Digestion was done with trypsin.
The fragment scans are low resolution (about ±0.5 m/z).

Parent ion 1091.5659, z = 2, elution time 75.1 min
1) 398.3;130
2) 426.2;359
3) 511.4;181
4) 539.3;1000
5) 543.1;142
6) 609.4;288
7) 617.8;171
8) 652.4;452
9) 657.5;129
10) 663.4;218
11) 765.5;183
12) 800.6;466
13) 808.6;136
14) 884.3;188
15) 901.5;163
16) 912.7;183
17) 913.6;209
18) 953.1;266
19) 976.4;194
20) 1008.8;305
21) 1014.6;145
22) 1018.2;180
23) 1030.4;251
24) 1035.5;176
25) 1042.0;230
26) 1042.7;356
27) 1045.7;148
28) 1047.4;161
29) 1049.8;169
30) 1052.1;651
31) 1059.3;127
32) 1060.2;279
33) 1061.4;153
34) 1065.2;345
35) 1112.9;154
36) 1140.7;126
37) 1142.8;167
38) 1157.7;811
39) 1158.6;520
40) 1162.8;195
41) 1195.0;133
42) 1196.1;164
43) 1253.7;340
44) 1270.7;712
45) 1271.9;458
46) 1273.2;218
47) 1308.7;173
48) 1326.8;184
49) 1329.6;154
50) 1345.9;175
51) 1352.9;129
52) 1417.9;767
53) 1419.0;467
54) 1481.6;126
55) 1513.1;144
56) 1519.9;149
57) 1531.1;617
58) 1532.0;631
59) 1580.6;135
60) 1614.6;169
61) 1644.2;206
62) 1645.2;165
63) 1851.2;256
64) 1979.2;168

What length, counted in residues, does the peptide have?
Residues: 20.

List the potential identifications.
  (pyro)-QEGQIILFIDELHTMVGAGK (99%)

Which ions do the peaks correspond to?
[(663.4, "y7"), (800.6, "y8 +H"), (913.6, "y9 +L"), (1042.7, "y10 +E"), (1157.7, "y11 +D"), (1270.7, "y12 +I"), (1417.9, "y13 +F"), (1531.1, "y14 +L"), (426.2, "b4"), (539.3, "b5 +I"), (652.4, "b6 +I"), (765.5, "b7 +L"), (912.7, "b8 +F"), (1140.7, "b10 +ID"), (1519.9, "b13 +ELH"), (1851.2, "b16 +TMV"), (1979.2, "b18 +GA"), (1008.8, "b9-NH3"), (398.3, "a4"), (511.4, "a5"), (1158.6, "y11 isotope"), (1271.9, "y12 isotope"), (1419.0, "y13 isotope"), (1532.0, "y14 isotope")]

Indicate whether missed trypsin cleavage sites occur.
There are none.

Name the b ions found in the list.
b4, b5, b6, b7, b8, b10, b13, b16 and b18.

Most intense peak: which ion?
The signal at m/z 539.3 is annotated b5: the first 5 residues (QEGQI), charge 1+.

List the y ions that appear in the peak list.
y7, y8, y9, y10, y11, y12, y13 and y14.